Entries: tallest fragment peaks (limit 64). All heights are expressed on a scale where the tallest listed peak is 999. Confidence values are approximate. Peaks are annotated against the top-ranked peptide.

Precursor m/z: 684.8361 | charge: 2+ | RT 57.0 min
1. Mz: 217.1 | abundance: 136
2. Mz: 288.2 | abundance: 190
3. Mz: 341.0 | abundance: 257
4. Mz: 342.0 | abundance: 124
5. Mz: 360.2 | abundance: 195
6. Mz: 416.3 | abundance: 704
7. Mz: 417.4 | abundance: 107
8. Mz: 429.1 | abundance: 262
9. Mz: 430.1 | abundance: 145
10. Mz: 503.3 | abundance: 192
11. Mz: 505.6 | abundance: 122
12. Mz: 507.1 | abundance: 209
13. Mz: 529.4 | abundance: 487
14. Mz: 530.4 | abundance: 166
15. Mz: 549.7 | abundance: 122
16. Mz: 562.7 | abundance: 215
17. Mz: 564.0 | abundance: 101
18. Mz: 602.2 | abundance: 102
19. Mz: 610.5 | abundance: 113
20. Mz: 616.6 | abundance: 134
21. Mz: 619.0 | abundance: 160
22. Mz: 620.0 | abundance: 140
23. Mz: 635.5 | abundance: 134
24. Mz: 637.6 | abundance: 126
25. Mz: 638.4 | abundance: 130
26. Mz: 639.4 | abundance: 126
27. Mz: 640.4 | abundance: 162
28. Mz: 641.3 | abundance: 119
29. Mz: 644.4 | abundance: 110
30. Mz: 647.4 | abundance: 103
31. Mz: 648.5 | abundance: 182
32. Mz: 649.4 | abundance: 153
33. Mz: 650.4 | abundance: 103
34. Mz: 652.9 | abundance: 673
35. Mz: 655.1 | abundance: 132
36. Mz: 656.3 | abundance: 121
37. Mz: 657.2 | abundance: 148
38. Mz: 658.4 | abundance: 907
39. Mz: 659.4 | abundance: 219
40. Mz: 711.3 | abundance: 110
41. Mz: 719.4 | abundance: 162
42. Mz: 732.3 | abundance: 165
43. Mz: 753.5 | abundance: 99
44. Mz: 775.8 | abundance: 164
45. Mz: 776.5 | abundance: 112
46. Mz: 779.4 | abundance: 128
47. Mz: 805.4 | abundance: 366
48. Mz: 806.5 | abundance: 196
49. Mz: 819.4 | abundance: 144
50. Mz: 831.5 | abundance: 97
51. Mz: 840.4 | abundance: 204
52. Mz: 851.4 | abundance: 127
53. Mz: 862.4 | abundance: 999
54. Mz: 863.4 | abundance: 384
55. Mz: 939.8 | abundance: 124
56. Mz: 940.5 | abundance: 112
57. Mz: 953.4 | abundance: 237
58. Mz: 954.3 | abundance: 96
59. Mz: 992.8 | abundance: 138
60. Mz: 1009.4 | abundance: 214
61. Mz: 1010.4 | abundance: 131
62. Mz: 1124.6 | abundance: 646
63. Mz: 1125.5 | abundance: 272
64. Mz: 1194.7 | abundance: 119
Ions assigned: 288.2 y2, 416.3 y3, 529.4 y4, 658.4 y5, 805.4 y6, 862.4 y7, 1009.4 y8, 1124.6 y9, 562.7 y9(2+), 360.2 b3, 507.1 b4, 711.3 b6, 840.4 b7, 953.4 b8, 1194.7 b10, 640.4 y5-18, 217.1 a2, 417.4 y3 M+1, 530.4 y4 M+1, 659.4 y5 M+1, 806.5 y6 M+1, 863.4 y7 M+1, 954.3 b8 M+1, 1010.4 y8 M+1, 1125.5 y9 M+1
Possible identities:
1) MLDM(ox)GFEIQIR | firm
Bond coverage: 9 of 10 | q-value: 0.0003

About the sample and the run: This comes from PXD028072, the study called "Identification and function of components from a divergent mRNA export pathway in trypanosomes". This one is from Trypanosoma cruzi Dm28c. Sample conditions: strain: Dm28c; treatment: pull-down bait TcSub2. The peptides come from proteins digested with trypsin. Data acquired on LTQ Orbitrap XL ETD. Low-resolution MS/MS; allow 0.5 m/z on fragment masses.